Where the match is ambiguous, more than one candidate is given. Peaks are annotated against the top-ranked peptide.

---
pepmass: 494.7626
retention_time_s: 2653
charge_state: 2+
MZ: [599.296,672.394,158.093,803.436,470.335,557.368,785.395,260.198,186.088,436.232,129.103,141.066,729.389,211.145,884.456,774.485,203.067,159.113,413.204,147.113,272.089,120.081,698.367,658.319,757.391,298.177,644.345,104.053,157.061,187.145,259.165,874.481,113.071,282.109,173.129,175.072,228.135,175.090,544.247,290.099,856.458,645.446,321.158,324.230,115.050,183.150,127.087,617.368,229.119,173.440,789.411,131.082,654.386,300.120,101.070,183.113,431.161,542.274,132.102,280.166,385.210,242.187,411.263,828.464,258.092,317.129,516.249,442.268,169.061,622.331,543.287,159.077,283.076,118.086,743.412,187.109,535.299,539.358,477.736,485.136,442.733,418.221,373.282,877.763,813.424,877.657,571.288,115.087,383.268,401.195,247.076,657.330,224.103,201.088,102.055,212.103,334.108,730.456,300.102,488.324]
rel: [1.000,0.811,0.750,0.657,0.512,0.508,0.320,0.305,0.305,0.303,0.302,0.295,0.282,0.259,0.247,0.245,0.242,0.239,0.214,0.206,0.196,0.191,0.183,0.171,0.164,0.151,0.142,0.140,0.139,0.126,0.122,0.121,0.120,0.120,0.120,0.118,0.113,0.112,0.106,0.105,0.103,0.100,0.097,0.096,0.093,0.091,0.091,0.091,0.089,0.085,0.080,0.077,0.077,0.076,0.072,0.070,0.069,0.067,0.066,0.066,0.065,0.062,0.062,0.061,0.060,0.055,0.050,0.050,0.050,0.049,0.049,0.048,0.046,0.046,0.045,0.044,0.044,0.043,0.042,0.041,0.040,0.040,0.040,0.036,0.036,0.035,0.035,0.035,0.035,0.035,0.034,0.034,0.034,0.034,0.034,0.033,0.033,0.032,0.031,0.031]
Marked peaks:
104.053: immonium M
129.103: y(1)-H2O+
147.113: y(1)+
158.093: a(2)+
169.061: b(2)-NH3+
186.088: b(2)+
242.187: y(2)-H2O+
260.198: y(2)+
280.166: internal SPL-H2O
282.109: internal DSP-H2O
298.177: internal SPL
300.102: b(3)-NH3+
300.120: internal DSP
317.129: b(3)+
324.230: internal PLL
334.108: internal MDS
373.282: y(3)+
411.263: internal SPLL
413.204: internal DSPL
431.161: internal MDSP
470.335: y(4)+
539.358: y(5)-H2O+
557.368: y(5)+
654.386: y(6)-H2O+
672.394: y(6)+
803.436: y(7)+
856.458: y(8)-H2O+
874.481: y(8)+
Best hit: NAMDSPLLK
Conf.: 99%
Competing matches: none found
Formula: C42H73N11O14S
Calculated mass: 987.5059 Da
Error: +4.8 ppm
Explained intensity: 42%
Bond coverage: 8 of 8
Species: Homo sapiens
Neutral mass: 987.511 Da
Stretches of unproven order: none

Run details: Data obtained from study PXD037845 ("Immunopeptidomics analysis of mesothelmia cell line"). Sample origin: Homo sapiens. No protease was added before measurement. Tandem mass spectra were obtained on Orbitrap Fusion.